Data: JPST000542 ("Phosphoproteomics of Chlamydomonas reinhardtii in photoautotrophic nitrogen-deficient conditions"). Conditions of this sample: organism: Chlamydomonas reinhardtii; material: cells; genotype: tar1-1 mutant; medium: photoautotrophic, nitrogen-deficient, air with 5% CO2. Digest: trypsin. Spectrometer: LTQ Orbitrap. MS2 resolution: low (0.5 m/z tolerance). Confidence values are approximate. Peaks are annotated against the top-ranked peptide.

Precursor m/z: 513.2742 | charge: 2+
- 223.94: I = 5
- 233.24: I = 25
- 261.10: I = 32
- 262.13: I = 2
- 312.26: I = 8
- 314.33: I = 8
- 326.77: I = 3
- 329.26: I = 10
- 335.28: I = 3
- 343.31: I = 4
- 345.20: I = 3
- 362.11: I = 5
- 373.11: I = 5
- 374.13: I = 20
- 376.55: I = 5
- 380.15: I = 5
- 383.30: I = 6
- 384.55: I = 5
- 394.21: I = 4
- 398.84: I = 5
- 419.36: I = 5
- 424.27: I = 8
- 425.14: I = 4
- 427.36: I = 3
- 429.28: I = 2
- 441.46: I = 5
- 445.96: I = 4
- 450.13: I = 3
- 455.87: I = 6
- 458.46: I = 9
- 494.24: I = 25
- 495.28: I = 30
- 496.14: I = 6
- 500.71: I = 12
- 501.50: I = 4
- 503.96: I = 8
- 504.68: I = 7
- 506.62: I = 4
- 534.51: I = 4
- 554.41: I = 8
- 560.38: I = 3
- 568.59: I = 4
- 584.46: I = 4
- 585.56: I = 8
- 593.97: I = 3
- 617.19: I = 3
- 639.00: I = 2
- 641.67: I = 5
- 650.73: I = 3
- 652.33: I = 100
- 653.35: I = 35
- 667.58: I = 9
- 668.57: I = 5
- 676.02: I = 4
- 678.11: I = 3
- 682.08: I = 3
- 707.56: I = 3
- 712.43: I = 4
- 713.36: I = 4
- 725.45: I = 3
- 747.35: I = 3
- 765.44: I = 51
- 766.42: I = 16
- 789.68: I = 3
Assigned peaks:
m/z 233.24: a2
m/z 261.10: b2
m/z 314.33: y2
m/z 374.13: b3
m/z 554.41: y5-H3PO4
m/z 584.46: b5
m/z 652.33: y5
m/z 653.35: y5 isotope
m/z 667.58: y6-H3PO4
m/z 668.57: y6-H3PO4 isotope
m/z 712.43: b6
m/z 747.35: y6-H2O
m/z 765.44: y6
m/z 766.42: y6 isotope
Likeliest peptide: LFLPIQKS[+79.9663] (prob. 0.95)
Elemental formula: C46H77N10O14P
Monoisotopic mass: 1024.5358 Da
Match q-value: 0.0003
Residues the ladder does not order: L1-F2, P4-I5, K7-S8